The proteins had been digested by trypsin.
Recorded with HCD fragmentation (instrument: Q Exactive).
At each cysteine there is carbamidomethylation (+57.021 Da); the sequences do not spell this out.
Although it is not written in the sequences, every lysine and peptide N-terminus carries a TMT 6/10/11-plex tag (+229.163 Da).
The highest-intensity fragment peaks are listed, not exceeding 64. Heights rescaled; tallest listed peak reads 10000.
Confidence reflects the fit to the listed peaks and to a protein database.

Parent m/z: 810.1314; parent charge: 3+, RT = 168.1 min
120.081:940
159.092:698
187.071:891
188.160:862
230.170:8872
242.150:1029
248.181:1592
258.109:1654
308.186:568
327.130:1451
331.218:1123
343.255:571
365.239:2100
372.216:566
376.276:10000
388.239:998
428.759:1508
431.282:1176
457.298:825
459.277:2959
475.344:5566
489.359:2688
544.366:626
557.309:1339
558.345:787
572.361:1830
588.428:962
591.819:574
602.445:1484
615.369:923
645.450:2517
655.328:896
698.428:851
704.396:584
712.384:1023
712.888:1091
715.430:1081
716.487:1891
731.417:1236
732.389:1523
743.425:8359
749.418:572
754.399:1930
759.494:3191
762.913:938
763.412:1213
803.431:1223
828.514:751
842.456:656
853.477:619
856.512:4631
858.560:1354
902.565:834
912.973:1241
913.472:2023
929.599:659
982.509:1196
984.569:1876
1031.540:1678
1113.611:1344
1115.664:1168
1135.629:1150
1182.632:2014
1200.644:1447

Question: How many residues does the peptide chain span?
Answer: 19 amino acid residues.

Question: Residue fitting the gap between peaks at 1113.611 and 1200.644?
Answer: The gap comes to 87.033. The residue that fits is serine (S), residue mass 87.032.

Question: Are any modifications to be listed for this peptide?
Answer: None.

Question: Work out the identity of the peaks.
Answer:
187.071  int. GE
230.170  tag ion
242.150  int. QI
258.109  int. QE
343.255  b1
376.276  y1
457.298  b2
475.344  y2
558.345  b3
588.428  y3
615.369  b4
645.450  y4
715.430  a5
743.425  b5
759.494  y5
828.514  a6
856.512  b6
858.560  y6
929.599  y7
984.569  b7
1113.611  b8
1115.664  y9
1182.632  b9-H2O
1200.644  b9

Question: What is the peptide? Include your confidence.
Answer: LNTGQIQESIGEAVNGIVK, probability 99%

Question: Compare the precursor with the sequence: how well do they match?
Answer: With a calculated m/z of 810.1319, the error comes to -0.6 ppm.

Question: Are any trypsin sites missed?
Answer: Missed sites: 0.

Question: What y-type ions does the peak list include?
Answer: y1, y2, y3, y4, y5, y6, y7 and y9.

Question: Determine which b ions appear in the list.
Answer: b1, b2, b3, b4, b5, b6, b7, b8 and b9.